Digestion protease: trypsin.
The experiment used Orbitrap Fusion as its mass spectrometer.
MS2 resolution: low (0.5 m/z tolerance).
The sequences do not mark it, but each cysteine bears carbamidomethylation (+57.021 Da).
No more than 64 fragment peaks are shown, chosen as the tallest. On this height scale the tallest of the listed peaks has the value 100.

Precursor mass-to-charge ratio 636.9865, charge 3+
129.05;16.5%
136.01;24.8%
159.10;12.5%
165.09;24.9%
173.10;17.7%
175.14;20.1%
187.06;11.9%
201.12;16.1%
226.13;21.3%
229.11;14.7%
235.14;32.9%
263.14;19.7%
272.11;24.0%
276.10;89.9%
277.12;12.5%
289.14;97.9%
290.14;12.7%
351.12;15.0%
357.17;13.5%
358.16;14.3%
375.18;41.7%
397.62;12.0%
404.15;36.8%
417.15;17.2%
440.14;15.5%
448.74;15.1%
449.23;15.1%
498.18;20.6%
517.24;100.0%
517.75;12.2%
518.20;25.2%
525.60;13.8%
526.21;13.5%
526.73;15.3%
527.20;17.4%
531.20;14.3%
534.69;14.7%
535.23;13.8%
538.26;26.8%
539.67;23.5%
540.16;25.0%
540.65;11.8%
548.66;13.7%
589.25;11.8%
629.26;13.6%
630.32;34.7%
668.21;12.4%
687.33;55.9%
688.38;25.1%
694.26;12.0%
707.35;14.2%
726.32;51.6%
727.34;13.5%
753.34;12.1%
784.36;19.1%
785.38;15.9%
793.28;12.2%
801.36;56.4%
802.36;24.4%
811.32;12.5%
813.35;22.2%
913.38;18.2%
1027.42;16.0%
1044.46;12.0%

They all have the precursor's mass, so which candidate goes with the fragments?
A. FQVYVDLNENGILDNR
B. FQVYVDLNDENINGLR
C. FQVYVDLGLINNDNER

Candidate A.

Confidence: 99%
Ion assignments: 517.24 (y4) | 289.14 (y2) | 276.10 (b2) | 801.36 (y7) | 687.33 (y6) | 375.18 (b3) | 404.15 (y3) | 630.32 (y5) | 538.26 (b4) | 688.38 (y6 13C) | 136.01 (immonium Y) | 802.36 (y7 13C) | 272.11 (y2-NH3) | 175.14 (y1) | 784.36 (y7-NH3) | 913.38 (y8-NH3) | 1027.42 (y9-NH3) | 358.16 (b3-NH3) | 357.17 (b3-H2O) | 811.32 (b14(2+)) | 753.34 (b13(2+)) | 1044.46 (y9)